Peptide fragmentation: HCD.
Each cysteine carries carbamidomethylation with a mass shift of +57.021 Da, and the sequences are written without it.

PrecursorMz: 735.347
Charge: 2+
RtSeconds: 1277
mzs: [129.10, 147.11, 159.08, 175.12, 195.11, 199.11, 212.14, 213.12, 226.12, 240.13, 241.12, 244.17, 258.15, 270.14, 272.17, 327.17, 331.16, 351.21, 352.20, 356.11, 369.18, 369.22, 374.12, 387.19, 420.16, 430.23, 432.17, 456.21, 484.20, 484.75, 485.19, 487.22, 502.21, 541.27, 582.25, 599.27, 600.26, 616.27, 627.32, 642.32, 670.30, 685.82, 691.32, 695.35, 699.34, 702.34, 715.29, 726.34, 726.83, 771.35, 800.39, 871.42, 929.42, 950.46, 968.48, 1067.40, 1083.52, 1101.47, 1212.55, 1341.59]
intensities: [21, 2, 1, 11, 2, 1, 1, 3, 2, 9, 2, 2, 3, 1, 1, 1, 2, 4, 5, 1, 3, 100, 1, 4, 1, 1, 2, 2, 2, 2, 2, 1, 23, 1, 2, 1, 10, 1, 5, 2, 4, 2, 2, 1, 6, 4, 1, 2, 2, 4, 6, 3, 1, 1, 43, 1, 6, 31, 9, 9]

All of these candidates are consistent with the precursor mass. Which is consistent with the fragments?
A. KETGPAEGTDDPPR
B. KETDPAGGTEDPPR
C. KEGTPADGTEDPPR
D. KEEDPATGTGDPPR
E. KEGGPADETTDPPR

D fits best.

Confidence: 0.99
Peaks accounted for: y1 (175.12) | y2 (272.17) | y3 (369.22) | y5 (541.27) | y6 (642.32) | y7 (699.34) | y8 (800.39) | y9 (871.42) | y10 (968.48) | y10^2 (484.75) | y11 (1083.52) | y12 (1212.55) | y13 (1341.59) | b2 (258.15) | b3 (387.19) | b4 (502.21) | b5 (599.27) | b6 (670.30) | b7 (771.35) | b9 (929.42) | b11 (1101.47) | y3-H2O (351.21) | y3-NH3 (352.20) | y10-H2O (950.46) | b2-H2O (240.13) | b2-NH3 (241.12) | b3-H2O (369.18) | b4-H2O (484.20) | b4-NH3 (485.19) | b9-H2O^2 (456.21) | precursor-H2O^2 (726.34) | precursor-NH3^2 (726.83) | internal TG (159.08) | internal PP (195.11) | internal PAT (270.14) | internal PATG (327.17) | internal ATGT (331.16) | internal EED-H2O (356.11) | internal EED (374.12)